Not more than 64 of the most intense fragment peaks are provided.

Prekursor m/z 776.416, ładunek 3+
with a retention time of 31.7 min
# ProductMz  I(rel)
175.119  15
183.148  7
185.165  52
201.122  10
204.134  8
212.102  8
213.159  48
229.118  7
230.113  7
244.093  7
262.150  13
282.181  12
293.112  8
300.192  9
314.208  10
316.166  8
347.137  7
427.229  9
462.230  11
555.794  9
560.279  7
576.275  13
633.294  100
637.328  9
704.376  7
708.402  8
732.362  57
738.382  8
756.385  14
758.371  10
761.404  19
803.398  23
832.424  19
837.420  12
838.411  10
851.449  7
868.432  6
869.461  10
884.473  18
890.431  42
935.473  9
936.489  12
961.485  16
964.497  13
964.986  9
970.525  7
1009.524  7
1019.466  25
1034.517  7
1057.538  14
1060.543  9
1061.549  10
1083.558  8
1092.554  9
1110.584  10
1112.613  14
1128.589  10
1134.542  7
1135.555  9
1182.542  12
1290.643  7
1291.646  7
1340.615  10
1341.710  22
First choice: no reliable match

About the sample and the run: The sample was prepared from Nicotiana benthamiana. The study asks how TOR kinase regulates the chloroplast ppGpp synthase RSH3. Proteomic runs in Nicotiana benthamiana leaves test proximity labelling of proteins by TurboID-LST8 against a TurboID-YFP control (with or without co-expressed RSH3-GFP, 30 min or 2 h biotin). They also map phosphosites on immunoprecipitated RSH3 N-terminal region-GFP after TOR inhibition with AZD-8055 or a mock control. Recorded for this sample: material: leaf; treatment: biotin labelling; time: 2 h; extract: streptavidin enrichment of biotinylated proteins. Proteolysis: trypsin. Fragmentation was carried out by HCD, with Q Exactive as the instrument.